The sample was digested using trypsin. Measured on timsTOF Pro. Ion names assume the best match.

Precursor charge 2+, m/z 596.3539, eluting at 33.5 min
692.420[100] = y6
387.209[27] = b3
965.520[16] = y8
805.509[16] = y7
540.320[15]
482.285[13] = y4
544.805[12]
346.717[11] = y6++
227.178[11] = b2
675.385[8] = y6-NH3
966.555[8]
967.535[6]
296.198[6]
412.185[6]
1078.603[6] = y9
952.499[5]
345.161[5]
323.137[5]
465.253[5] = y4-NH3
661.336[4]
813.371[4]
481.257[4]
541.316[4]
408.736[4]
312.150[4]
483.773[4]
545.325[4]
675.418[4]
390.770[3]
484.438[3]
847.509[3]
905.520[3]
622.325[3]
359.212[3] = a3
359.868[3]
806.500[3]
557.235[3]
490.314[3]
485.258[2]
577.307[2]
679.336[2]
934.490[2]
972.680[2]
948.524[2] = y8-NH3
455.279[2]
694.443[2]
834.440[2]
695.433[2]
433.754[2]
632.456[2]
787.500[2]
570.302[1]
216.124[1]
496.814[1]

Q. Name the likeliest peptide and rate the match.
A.
1. LLC[Carbamidomethyl]LPIHGIR | 99%

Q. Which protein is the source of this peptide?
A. Inositol monophosphatase 1 (JEQ12_019565, A0A836ACT4), residues 502 to 511.

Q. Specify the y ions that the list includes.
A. y4, y6, y7, y8 and y9.

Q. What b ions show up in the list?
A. b2 and b3.